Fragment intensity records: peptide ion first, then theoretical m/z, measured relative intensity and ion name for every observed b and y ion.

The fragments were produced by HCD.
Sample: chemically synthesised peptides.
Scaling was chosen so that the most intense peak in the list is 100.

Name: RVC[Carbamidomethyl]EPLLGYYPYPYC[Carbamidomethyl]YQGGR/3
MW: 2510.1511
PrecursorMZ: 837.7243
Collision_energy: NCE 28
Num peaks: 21
417.220 6 y4
434.739 7 b7^2+
463.250 24 b8^2+
500.719 47 y8^2+
544.781 10 b9^2+
582.251 11 y9^2+
626.313 11 b10^2+
630.777 33 y10^2+
712.309 18 y11^2+
740.314 6 y6
755.387 16 b6
756.371 9 b12^2+
868.471 10 b7
925.492 58 b8
1000.431 93 y8
1088.556 63 b9
1163.494 11 y9
1251.619 53 b10
1260.547 100 y10
1423.610 7 y11
1511.735 7 b12

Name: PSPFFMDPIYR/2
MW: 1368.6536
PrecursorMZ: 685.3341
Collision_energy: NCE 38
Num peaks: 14
175.119 21 y1
185.092 10 b2
282.145 1 b3
338.182 2 y2
429.213 1 b4
548.319 100 y4
576.282 1 b5
593.292 1 y9^2+
663.346 7 y5
794.387 14 y6
941.455 27 y7
1088.523 16 y8
1185.576 7 y9
1272.608 2 y10

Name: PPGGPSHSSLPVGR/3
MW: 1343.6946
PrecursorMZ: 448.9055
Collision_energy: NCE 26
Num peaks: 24
175.119 6 y1
195.113 2 b2
214.634 15 y4^2+
232.140 5 y2
271.176 1 y5^2+
309.156 2 b4
315.653 27 b7^2+
331.209 4 y3
359.169 18 b8^2+
402.685 21 b9^2+
406.208 2 b5
426.738 9 y8^2+
428.262 73 y4
459.227 10 b10^2+
493.241 13 b6
518.780 6 y10^2+
541.346 10 y5
547.291 7 y11^2+
575.802 27 y12^2+
624.328 100 y13^2+
628.378 24 y6
630.299 5 b7
715.410 28 y7
804.363 3 b9

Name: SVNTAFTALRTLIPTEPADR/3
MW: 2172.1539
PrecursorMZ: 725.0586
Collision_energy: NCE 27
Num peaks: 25
175.119 11 y1
187.108 8 b2
301.151 29 b3
393.193 51 y7^2+
402.198 7 b4
449.735 4 y8^2+
458.236 15 y4
531.291 7 b10^2+
581.814 13 b11^2+
587.278 5 y5
634.852 6 y11^2+
638.356 9 b12^2+
688.326 8 y6
694.898 6 b13^2+
721.352 8 b7
726.912 12 y13^2+
777.436 22 y14^2+
785.379 100 y7
850.970 52 y15^2+
886.489 36 y16^2+
898.463 14 y8
937.013 100 y17^2+
994.034 17 y18^2+
1275.706 11 b12
1388.790 15 b13

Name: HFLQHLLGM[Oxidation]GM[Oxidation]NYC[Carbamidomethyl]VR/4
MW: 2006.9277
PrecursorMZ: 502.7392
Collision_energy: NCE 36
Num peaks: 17
175.119 52 y1
274.187 38 y2
285.135 37 b2
332.172 68 b5^2+
365.192 3 b9^3+
388.714 41 b6^2+
398.219 6 b3
434.218 96 y3
445.256 15 b7^2+
473.767 100 b8^2+
526.277 41 b4
547.284 32 b9^2+
575.795 35 b10^2+
597.281 48 y4
663.336 46 b5
711.324 52 y5
889.504 4 b7

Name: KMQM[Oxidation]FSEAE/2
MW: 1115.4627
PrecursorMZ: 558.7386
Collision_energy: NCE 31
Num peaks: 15
148.060 100 y1
219.098 69 y2
260.143 3 b2
268.122 3 b4^2+
341.656 1 b5^2+
348.140 2 y3
385.172 5 b6^2+
388.201 8 b3
449.694 2 b7^2+
535.237 10 b4
582.241 3 y5
682.305 21 b5
769.337 14 b6
898.380 56 b7
969.417 20 b8

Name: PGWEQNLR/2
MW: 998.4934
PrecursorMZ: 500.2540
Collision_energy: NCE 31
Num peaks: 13
155.081 37 b2
175.119 19 y1
288.203 7 y2
341.161 15 b3
402.246 11 y3
423.217 7 y6^2+
451.728 2 y7^2+
470.203 11 b4
530.305 36 y4
598.262 3 b5
659.347 55 y5
845.426 45 y6
902.448 100 y7

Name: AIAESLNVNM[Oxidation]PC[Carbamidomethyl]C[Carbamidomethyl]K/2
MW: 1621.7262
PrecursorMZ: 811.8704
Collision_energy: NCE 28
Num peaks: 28
147.113 6 y1
185.128 34 b2
256.166 25 b3
307.143 12 y2
385.208 12 b4
467.174 5 y3
472.240 13 b5
519.712 2 y8^2+
564.227 100 y4
576.254 3 y9^2+
585.324 7 b6
619.770 3 y10^2+
684.291 3 y11^2+
699.367 6 b7
711.262 22 y5
719.810 8 y12^2+
776.352 1 y13^2+
798.436 13 b8
825.305 68 y6
912.479 3 b9
924.374 27 y7
1038.417 54 y8
1059.514 9 b10
1151.501 18 y9
1238.533 29 y10
1367.575 7 y11
1438.612 10 y12
1476.628 1 b13

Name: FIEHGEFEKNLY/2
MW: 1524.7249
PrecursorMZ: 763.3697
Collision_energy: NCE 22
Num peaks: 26
182.081 2 y1
261.160 4 b2
295.165 5 y2
390.202 3 b3
409.208 3 y3
527.261 7 b4
537.303 4 y4
559.269 7 b9^2+
568.772 12 y9^2+
584.283 2 b5
616.291 28 b10^2+
633.293 14 y10^2+
666.346 2 y5
672.833 100 b11^2+
689.836 3 y11^2+
713.325 7 b6
813.414 3 y6
860.394 5 b7
942.457 2 y7
989.436 15 b8
999.478 10 y8
1117.531 16 b9
1136.537 7 y9
1231.574 3 b10
1265.580 4 y10
1344.658 1 b11

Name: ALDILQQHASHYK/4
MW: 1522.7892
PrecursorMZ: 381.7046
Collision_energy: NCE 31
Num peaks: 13
147.113 65 y1
185.128 48 b2
300.155 28 b3
310.176 74 y2
371.685 19 y6^2+
447.230 20 y11^3+
447.235 20 y3
499.744 14 y8^2+
534.267 43 y4
556.286 100 y9^2+
605.304 69 y5
742.363 62 y6
870.422 33 y7

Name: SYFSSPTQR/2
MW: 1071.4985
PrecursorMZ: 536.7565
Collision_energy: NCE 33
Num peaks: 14
175.119 9 y1
251.103 54 b2
251.143 4 y4^2+
294.659 4 y5^2+
303.178 3 y2
398.171 7 b3
404.225 3 y3
411.709 1 y7^2+
485.203 1 b4
501.278 49 y4
588.310 46 y5
675.342 100 y6
822.410 100 y7
985.474 1 y8

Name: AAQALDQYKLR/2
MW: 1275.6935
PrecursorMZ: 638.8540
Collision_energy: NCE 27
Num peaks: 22
143.081 23 b2
175.119 24 y1
271.140 68 b3
288.203 19 y2
342.177 57 b4
411.727 3 y6^2+
416.298 15 y3
455.261 17 b5
468.269 9 y7^2+
503.788 27 y8^2+
567.817 73 y9^2+
570.288 14 b6
579.361 18 y4
603.336 44 y10^2+
698.347 5 b7
707.420 47 y5
822.447 100 y6
861.410 6 b8
935.531 87 y7
1006.568 100 y8
1102.589 11 b10
1134.627 14 y9